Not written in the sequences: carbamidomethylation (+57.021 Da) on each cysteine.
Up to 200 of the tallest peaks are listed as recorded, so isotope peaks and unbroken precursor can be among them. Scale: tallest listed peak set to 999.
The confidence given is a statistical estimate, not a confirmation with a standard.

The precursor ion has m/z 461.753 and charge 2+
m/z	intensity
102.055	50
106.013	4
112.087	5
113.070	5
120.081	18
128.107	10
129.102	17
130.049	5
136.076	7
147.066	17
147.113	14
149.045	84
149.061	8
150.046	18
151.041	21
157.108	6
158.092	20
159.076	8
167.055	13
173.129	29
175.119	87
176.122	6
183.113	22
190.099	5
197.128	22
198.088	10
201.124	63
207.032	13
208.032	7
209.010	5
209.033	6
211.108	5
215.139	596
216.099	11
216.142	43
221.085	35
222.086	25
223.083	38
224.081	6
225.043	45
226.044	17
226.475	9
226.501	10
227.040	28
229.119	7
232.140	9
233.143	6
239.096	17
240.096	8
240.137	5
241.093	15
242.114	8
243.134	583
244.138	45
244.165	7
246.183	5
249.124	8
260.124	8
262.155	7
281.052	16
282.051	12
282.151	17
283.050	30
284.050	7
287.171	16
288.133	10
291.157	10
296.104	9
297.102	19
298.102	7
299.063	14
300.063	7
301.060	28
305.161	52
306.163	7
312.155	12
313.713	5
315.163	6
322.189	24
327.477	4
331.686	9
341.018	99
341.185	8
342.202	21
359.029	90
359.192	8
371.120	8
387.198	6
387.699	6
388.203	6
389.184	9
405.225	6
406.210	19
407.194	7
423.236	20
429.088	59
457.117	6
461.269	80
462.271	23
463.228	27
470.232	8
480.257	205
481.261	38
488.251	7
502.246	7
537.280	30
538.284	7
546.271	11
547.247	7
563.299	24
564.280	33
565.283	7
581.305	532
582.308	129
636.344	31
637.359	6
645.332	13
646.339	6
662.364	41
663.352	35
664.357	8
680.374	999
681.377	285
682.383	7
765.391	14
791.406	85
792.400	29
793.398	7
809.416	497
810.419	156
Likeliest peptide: IEVTGTFR
Estimated confidence: 99%
Elemental formula: C41H67N11O13 | Bond coverage: 7 of 7 | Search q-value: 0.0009 | Protein match: DNA replication licensing factor MCM4 (MCM4, P30665) | Location: 433-440 | Species: Saccharomyces cerevisiae | Measured neutral mass: 921.491 Da | Order not shown by the fragments: none
Annotation: 175.119 = y(1) | 322.189 = y(2) | 423.236 = y(3) | 480.257 = y(4) | 581.305 = y(5) | 291.157 = y(5) 2+ | 680.374 = y(6) | 809.416 = y(7) | 243.134 = b(2) | 342.202 = b(3) | 157.108 = y(1)-H2O | 158.092 = y(1)-NH3 | 305.161 = y(2)-NH3 | 405.225 = y(3)-H2O | 406.210 = y(3)-NH3 | 563.299 = y(5)-H2O | 564.280 = y(5)-NH3 | 282.151 = y(5)-H2O 2+ | 662.364 = y(6)-H2O | 663.352 = y(6)-NH3 | 331.686 = y(6)-H2O 2+ | 791.406 = y(7)-H2O | 215.139 = a(2) | 159.076 = internal TG | 173.129 = internal VT-CO | 183.113 = internal VT-H2O | 201.124 = internal VT | 211.108 = internal EV-H2O | 229.119 = internal EV | 242.114 = internal TGT-H2O | 249.124 = internal TF | 260.124 = internal TGT | 359.192 = internal VTGT | 407.194 = internal TGTF | 102.055 = E immonium | 112.087 = R-NH3 immonium | 120.081 = F immonium | 176.122 = y(1) 13C | 216.142 = a(2) 13C | 244.138 = b(2) 13C | 306.163 = y(2)-NH3 13C | 481.261 = y(4) 13C | 565.283 = y(5)-NH3 13C | 582.308 = y(5) 13C | 664.357 = y(6)-NH3 13C | 681.377 = y(6) 13C | 682.383 = y(6) 13C2 | 810.419 = y(7) 13C

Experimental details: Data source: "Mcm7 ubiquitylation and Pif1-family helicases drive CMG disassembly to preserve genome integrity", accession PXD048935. Taxon: Saccharomyces cerevisiae. The study asks which proteins partner with the F-box protein Dia2 of the SCF-Dia2 ubiquitin ligase in budding yeast, and which partners depend on the Dia2 TPR domain. Protein A-tagged Dia2 or Dia2∆TPR was immunoprecipitated from S-phase cell extracts. Controls were TAP tag alone and TAP-tagged Sld5 of the CMG helicase. Recorded for this sample: strain: W303 background; material: cell extract immunoprecipitate; time: mid S-phase; extract: IgG immunoprecipitation, gel lane cut into 40 slices. The protease used was trypsin. For these measurements the instrument was Orbitrap Exploris 480.